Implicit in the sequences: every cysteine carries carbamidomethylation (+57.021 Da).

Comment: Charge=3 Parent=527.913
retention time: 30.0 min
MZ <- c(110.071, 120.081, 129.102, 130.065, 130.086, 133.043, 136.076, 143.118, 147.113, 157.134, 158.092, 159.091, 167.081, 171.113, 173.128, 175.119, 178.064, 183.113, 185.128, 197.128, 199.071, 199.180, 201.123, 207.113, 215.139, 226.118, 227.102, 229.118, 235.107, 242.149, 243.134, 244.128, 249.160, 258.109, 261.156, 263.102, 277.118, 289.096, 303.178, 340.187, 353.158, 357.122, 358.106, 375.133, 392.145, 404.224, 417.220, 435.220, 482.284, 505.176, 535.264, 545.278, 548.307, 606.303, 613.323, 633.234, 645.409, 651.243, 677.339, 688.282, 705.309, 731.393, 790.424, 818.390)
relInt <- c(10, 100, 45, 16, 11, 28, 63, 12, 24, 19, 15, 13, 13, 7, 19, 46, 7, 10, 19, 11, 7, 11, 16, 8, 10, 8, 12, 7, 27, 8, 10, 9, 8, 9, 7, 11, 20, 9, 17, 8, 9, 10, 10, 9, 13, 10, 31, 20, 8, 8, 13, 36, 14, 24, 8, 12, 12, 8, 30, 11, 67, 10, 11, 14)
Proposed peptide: QMDFELLCQNGAR 99%
Mods: only the fixed ones
Chemical formula: C65H104N20O22S2
Explained intensity: 40%
Backbone bonds with an ion: 8 of 12
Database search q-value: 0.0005
Neutral mass: 1580.717 Da
Peak identities: 120.081 -> imm. F, 705.309 -> y6+, 175.119 -> y1+, 545.278 -> y5+, 417.220 -> y4+, 133.043 -> imm. C(cam), 303.178 -> y3+, 158.092 -> y1-NH3+, 818.390 -> y7+, 392.145 -> DFE internal, 633.234 -> b5-H2O+, 688.282 -> y6-NH3+, 357.122 -> b3-H2O+, 358.106 -> b3-NH3+, 353.158 -> y6++, 375.133 -> b3+, 651.243 -> b5+, 505.176 -> b4-NH3+

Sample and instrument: Proteolysis: trypsin. MS2 spectra: HCD, acquired on Q Exactive.